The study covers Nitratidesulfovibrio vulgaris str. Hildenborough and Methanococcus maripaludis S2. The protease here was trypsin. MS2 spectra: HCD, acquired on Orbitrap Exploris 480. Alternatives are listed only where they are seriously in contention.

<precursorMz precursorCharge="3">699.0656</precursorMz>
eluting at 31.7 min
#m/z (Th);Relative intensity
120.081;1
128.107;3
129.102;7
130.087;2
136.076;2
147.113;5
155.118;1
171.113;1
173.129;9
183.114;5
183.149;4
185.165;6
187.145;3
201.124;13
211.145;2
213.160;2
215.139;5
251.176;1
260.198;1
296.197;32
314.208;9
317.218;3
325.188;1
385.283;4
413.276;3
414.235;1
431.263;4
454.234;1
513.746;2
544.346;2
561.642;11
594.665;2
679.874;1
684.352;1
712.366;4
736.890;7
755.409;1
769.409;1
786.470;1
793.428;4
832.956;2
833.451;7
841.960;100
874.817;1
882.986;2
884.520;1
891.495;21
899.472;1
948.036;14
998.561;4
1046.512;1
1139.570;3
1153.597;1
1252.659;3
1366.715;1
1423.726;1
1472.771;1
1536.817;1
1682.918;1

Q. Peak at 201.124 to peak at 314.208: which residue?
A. The observed gap, 113.084, agrees with the residue mass of leucine or isoleucine (L/I), 113.084.

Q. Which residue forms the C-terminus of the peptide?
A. Lysine, written K.

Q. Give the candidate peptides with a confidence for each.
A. VTIVPINEEERASIINGLK
Estimated confidence: 0.90
Also possible: VTIVPINEEERASILNGLK, probability 0.05
Mass alone cannot separate the I and L versions.

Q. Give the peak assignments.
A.
m/z 129.102: y1-H2O
m/z 130.087: y1-NH3
m/z 147.113: y1
m/z 171.113: internal GL
m/z 173.129: a2
m/z 183.114: b2-H2O
m/z 183.149: internal PI-CO
m/z 185.165: internal IV-CO
m/z 187.145: internal TI-CO
m/z 201.124: b2
m/z 211.145: internal PI
m/z 213.160: internal IV
m/z 215.139: internal TI
m/z 260.198: y2
m/z 296.197: b3-H2O
m/z 314.208: b3
m/z 317.218: y3
m/z 325.188: internal PIN
m/z 385.283: a4
m/z 413.276: b4
m/z 414.235: y4-NH3
m/z 431.263: y4
m/z 454.234: internal PINE
m/z 544.346: y5
m/z 594.665: y16(3+)
m/z 679.874: y12(2+)
m/z 736.890: y13(2+)
m/z 793.428: y14(2+)
m/z 833.451: y15-NH3(2+)
m/z 841.960: y15(2+)
m/z 882.986: y16-NH3(2+)
m/z 891.495: y16(2+)
m/z 948.036: y17(2+)
m/z 998.561: y18(2+)
m/z 1472.771: y13
m/z 1682.918: y15